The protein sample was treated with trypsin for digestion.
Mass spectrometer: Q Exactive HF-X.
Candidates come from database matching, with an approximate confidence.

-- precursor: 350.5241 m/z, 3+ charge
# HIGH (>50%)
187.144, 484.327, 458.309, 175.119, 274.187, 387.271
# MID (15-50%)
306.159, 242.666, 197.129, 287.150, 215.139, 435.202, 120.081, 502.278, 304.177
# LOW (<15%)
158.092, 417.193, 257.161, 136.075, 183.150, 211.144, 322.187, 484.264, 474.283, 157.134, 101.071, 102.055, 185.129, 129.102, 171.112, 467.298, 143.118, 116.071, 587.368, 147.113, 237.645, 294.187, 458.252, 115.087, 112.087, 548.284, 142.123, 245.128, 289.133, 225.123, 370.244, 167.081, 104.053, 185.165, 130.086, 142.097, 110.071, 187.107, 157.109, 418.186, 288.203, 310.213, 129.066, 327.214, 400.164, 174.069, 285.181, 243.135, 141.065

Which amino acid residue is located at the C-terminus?
Arginine, symbol R.

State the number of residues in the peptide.
Peptide length = 8 residues.

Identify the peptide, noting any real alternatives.
FRPTLEMR
ID confidence: 99%

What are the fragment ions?
- y1, 175.119
- y2, 306.159
- y3, 435.202
- y4, 548.284
- b2, 304.177
- b4, 502.278
- y1-18, 157.109
- y1-17, 158.092
- y2-17, 289.133
- y3-18, 417.193
- b2-17, 287.150
- b4-18, 484.264
- a4, 474.283
- E immonium, 102.055
- M immonium, 104.053
- R-17 immonium, 112.087
- F immonium, 120.081

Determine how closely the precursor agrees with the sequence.
theoretical_mz=350.5235; error=+1.6 ppm.

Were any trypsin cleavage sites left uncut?
There are none.

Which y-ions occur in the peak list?
y1, y2, y3 and y4.

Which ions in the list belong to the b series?
b2 and b4.